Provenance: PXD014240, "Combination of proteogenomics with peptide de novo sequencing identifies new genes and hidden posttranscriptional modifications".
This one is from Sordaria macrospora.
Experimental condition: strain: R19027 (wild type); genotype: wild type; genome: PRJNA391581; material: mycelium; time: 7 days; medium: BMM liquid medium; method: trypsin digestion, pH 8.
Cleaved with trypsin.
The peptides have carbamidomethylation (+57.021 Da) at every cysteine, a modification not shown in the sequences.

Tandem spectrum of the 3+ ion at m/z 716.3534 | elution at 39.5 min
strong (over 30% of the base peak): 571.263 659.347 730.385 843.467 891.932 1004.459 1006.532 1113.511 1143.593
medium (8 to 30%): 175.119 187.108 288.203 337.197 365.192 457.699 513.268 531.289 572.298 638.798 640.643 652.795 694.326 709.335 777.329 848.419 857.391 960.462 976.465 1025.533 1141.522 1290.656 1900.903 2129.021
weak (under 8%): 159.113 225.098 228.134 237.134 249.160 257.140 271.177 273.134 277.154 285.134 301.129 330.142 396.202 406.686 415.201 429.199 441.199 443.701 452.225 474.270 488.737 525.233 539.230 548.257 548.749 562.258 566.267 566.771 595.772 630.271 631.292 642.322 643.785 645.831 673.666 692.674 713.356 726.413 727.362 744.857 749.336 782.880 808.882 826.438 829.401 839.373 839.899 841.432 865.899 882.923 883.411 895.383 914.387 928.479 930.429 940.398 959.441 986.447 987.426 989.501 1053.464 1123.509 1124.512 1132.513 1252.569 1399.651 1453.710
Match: AGVHSNQYFHYLAQGGEIR
ID confidence: 99%
Mods: none; Monoisotopic mass: 2146.0344 Da; Precursor mass error: +1.8 ppm; Share of listed intensity explained: 80%; Bond coverage: 18 of 18; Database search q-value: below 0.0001; Observed mass: 2146.038 Da; Stretches of unproven order: none
Assignments:
y1: 175.119
internal HS: 225.098
b3: 228.134
internal VH: 237.134
internal YL-CO: 249.160
y5-H2O 2+: 257.140
y2-NH3: 271.177
internal HY-CO: 273.134
internal YL: 277.154
internal FH: 285.134
y2: 288.203
internal HY: 301.129
internal SNQ: 330.142
a4: 337.197
b4: 365.192
b8 2+: 429.199
b5: 452.225
y4: 474.270
y5: 531.289
b6-H2O: 548.257
b10-H2O 2+: 562.258
b6: 566.267
b10 2+: 571.263
y10 2+: 572.298
y16 3+: 640.643
y6-NH3: 642.322
b11-H2O 2+: 643.785
y11 2+: 645.831
b11 2+: 652.795
y6: 659.347
y17 3+: 673.666
y18 3+: 692.674
b7: 694.326
b12 2+: 709.335
y7-NH3: 713.356
y12 2+: 727.362
y7: 730.385
b13 2+: 744.857
y13-NH3 2+: 782.880
b14 2+: 808.882
y8-NH3: 826.438
a8: 829.401
b8-H2O: 839.373
y14-NH3 2+: 839.899
y8: 843.467
y14 2+: 848.419
b8: 857.391
b16 2+: 865.899
y15-H2O 2+: 882.923
y15-NH3 2+: 883.411
y15 2+: 891.932
b17 2+: 930.429
y16 2+: 960.462
a9: 976.465
b9-H2O: 986.447
b9-NH3: 987.426
y9-NH3: 989.501
b9: 1004.459
y9: 1006.532
b10-H2O: 1123.509
b10-H2O isotope: 1124.512
b10: 1141.522
y10: 1143.593
y11: 1290.656
b12-H2O: 1399.651
y12: 1453.710